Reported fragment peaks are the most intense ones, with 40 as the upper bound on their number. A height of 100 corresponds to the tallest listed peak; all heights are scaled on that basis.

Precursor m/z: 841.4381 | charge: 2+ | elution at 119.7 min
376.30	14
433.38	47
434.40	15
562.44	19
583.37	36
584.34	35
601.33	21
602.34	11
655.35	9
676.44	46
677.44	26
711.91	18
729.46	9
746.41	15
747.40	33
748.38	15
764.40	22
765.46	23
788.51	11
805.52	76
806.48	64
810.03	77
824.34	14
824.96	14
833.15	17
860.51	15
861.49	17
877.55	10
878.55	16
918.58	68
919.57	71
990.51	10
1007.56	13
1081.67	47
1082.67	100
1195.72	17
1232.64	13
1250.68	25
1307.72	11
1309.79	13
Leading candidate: EMLNLYIENEGK(+229.16)
Estimated probability: 0.99
Modifications: a TMT 6/10/11-plex tag on K12; Chemical formula: C71[13C]4H121N16[15N]O24S; Precursor mass error: +1.2 ppm; Explained intensity: 49%; Cleavages seen: 7 of 11; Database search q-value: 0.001; Order not shown by the fragments: E1-L5
Marked peaks: {"y1": 376.30, "y2": 433.38, "y3": 562.44, "y4": 676.44, "y5": 805.52, "y6": 918.58, "y7": 1081.67, "b5": 601.33, "b6": 764.40, "b7": 877.55, "y5-NH3": 788.51, "b5-H2O": 583.37, "b6-H2O": 746.41, "b6-NH3": 747.40, "b7-NH3": 860.51, "b10-NH3": 1232.64, "y2 13C": 434.40, "b5 13C": 602.34, "y4 13C": 677.44, "b6-NH3 13C": 748.38}

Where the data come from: The sample was taken from Homo sapiens. The digest was prepared with trypsin. Fragmentation was carried out by CID, with Orbitrap Fusion Lumos as the instrument. MS2 resolution: low (0.5 m/z tolerance).